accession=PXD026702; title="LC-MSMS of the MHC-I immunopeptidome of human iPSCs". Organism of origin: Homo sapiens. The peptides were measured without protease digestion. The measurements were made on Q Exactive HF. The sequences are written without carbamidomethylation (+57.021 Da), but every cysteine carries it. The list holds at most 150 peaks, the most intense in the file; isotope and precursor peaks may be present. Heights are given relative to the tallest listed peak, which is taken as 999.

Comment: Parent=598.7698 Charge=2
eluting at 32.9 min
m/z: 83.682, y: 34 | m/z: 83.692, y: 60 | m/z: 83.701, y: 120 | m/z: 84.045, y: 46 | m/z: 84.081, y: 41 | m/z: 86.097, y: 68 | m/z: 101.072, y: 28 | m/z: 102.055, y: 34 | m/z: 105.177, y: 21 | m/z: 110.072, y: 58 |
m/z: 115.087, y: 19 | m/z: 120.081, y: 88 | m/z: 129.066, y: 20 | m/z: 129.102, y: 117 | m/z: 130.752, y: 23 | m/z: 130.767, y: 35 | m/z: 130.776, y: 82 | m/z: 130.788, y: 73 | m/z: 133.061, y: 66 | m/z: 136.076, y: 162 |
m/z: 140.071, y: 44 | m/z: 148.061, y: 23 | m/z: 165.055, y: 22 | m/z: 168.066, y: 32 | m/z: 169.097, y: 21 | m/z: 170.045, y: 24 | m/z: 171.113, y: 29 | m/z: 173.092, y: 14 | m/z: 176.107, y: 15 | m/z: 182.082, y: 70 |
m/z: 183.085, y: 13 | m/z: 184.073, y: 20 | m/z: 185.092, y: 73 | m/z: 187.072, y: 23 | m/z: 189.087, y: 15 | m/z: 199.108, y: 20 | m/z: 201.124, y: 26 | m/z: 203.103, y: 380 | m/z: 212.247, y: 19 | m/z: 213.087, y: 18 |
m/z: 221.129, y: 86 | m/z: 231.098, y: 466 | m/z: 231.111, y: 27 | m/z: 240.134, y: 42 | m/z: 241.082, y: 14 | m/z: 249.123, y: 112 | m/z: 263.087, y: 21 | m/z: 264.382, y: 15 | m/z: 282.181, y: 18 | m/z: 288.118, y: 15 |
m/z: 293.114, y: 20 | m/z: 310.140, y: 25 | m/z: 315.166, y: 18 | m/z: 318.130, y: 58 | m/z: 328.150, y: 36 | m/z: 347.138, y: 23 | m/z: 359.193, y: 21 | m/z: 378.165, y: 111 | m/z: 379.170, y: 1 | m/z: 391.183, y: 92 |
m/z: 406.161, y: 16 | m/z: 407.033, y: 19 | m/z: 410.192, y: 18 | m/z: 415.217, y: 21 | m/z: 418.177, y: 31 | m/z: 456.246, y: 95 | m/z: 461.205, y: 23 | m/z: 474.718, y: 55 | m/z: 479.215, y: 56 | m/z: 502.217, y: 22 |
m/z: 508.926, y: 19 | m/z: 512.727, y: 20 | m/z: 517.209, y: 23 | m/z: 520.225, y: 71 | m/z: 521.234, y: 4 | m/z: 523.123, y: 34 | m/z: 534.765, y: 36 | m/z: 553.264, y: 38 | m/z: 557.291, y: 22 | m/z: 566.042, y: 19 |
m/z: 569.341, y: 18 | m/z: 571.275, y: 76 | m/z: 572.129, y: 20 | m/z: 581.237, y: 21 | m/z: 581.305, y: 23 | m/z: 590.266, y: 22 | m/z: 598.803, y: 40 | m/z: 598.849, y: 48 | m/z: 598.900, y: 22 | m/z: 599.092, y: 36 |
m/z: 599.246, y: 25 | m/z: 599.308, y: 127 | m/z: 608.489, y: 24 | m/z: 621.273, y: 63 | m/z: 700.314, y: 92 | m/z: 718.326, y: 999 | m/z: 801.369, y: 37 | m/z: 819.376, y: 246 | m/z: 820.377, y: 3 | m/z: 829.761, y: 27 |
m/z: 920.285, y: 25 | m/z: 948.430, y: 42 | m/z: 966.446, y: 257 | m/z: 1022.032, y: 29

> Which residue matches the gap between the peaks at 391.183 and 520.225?
gap=129.042; residue=glutamate (E); residue mass=129.043

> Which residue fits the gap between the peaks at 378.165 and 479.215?
Gap: 101.050 | Match: threonine (T) | Residue mass: 101.048

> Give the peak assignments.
{"718.326": "y6", "231.098": "b2", "203.103": "a2", "966.446": "y8", "819.376": "y7", "249.123": "int FT", "378.165": "b3", "456.246": "int PTEK", "391.183": "y3", "700.314": "y6-H2O", "120.081": "immonium F", "221.129": "int FT-CO", "571.275": "int PTEKD", "520.225": "y4", "621.273": "y5", "479.215": "b4", "474.718": "y8-H2O 2+", "84.045": "immonium E-H2O", "948.430": "y8-H2O", "84.081": "immonium K-NH3", "801.369": "y7-H2O", "328.150": "int PTE", "102.055": "immonium E", "171.113": "int TP-CO", "231.111": "int FT-H2O", "310.140": "int PTE-H2O", "461.205": "b4-H2O", "148.061": "y1", "502.217": "y4-H2O", "263.087": "y2", "359.193": "int TEK", "199.108": "int TP", "410.192": "y7 2+", "213.087": "b2-H2O", "521.234": "y4 13C", "820.377": "y7 13C", "379.170": "b3 13C"}

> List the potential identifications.
TEFTPTEKDE [0.99]

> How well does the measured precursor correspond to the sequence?
The computed m/z is 598.7695; the error is therefore +0.5 ppm.

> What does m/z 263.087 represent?
m/z 263.087 is labelled y2, which refers to the last 2 residues (DE), charge 1+.